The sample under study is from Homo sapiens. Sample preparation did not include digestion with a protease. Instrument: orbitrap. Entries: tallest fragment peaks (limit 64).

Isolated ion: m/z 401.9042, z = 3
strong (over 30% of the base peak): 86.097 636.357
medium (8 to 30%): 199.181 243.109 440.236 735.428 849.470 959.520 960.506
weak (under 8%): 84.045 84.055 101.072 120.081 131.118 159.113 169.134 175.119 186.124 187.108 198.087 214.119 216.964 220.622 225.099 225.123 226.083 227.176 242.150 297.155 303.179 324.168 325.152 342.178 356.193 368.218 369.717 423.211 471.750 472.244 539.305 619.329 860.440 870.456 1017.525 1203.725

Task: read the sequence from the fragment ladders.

Precursor record: m/z 401.9042 | charge 3+ | neutral mass 1202.691 Da.

The y ions, taken from the C-terminus, build up from water plus a proton (19.018):
y1 175.119: +156.101 = R
y2 303.179: +128.060 = Q
y3 440.236: +137.057 = H
y4 539.305: +99.069 = V
y5 636.357: +97.052 = P
y6 735.428: +99.071 = V
y7 849.470: +114.042 = N
Step from the final y ion to the whole peptide (MH+): 354.23 = a stretch of undetermined residues

These singly charged ions give only part of the sequence: [gap 354.23]NVPVHQR.

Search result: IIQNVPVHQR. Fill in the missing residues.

354.23: IIQ, 354.227 by calculation
Total: 1202.688 Da calculated, 1202.691 Da from the precursor.

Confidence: confident
Peak identities:
636.357 → y5
86.097 → L/I immonium
199.181 → a2
849.470 → y7
243.109 → int. QN
440.236 → y3
735.428 → y6
960.506 → y8-NH3
175.119 → y1
242.150 → int. IQ
303.179 → y2
186.124 → int. NV-CO
356.193 → int. IQN
101.072 → Q immonium
84.045 → Q-NH3 immonium
227.176 → b2
539.305 → y4
342.178 → int. QNV
619.329 → y5-NH3
368.218 → y6^2+
214.119 → int. NV
220.622 → y3^2+
423.211 → y3-NH3